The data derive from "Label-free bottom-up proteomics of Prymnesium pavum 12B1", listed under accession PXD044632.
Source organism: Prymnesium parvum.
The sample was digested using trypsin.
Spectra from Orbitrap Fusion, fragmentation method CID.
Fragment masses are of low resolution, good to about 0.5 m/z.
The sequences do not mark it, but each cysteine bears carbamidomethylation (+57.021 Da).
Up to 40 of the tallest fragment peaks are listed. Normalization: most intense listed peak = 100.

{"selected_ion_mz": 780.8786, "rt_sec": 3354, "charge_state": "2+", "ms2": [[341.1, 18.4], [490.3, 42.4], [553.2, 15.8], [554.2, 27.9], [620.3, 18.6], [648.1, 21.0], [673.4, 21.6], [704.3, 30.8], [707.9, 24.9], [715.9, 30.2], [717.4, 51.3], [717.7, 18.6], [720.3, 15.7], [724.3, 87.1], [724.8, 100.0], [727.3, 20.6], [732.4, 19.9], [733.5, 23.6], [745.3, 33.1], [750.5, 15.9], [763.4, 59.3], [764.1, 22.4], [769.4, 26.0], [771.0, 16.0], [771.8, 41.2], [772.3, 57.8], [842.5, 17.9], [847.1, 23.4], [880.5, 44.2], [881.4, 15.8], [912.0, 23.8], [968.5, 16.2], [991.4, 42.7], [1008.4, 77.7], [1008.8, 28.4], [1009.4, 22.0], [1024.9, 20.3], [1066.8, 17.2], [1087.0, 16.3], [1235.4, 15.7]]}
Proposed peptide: IPDQVQCTETLEK
Est. probability: 0.99
Other contenders: none
Formula: C65H109N17O25S
Error: -4.8 ppm
Explained intensity: 31%
Observed mass: 1559.743 Da
Residues the ladder does not order: P2-D3, Q4-V5, T8-E9, T10-K13
Annotation: y12 2+ at 724.8; y8 at 1008.4; precursor-H2O 2+ at 772.3; y7 at 880.5; y4 at 490.3; b5 at 553.2; y7 isotope at 881.4; y10 at 1235.4; y6 at 720.3